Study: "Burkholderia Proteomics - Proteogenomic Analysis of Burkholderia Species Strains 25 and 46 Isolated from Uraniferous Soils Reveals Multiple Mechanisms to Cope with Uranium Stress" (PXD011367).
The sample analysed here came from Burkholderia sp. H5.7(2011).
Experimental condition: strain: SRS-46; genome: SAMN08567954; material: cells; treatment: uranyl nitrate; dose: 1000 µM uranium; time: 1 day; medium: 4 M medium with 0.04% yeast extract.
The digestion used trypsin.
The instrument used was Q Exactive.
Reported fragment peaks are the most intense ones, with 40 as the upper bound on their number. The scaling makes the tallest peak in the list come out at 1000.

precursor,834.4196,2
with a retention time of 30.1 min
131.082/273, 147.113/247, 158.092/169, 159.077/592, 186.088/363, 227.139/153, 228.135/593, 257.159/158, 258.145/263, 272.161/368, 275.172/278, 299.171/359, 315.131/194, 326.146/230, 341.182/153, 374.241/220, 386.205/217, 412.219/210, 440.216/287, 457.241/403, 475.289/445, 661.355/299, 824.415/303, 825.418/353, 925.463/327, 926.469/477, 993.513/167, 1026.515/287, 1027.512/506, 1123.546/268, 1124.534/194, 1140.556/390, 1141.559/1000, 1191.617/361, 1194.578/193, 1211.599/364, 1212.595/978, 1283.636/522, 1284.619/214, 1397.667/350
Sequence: SALNAANTTYE[+57.0215]TVQK
Posterior probability: 0.90
Alternative assignments: n/a
PTMs: carbamidomethylation on E11; Explained intensity: 55%; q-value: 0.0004; Measured neutral mass: 1666.825 Da; Order not shown by the fragments: S1-A2
What each peak is:
131.082/273 = a2, 147.113/247 = y1, 158.092/169 = internal NA-CO, 159.077/592 = b2, 186.088/363 = internal NA, 227.139/153 = unknown, 228.135/593 = internal LN, 257.159/158 = unknown, 258.145/263 = y2-NH3, 272.161/368 = b3, 275.172/278 = y2, 299.171/359 = internal ALN, 315.131/194 = unknown, 326.146/230 = unknown, 341.182/153 = unknown, 374.241/220 = y3, 386.205/217 = b4, 412.219/210 = unknown, 440.216/287 = b5-NH3, 457.241/403 = b5, 475.289/445 = y4, 661.355/299 = y5, 824.415/303 = y6, 825.418/353 = precursor-H2O^2, 925.463/327 = y7, 926.469/477 = unknown, 993.513/167 = unknown, 1026.515/287 = y8, 1027.512/506 = unknown, 1123.546/268 = unknown, 1124.534/194 = unknown, 1140.556/390 = y9, 1141.559/1000 = unknown, 1191.617/361 = unknown, 1194.578/193 = y10-NH3, 1211.599/364 = y10, 1212.595/978 = unknown, 1283.636/522 = unknown, 1284.619/214 = unknown, 1397.667/350 = unknown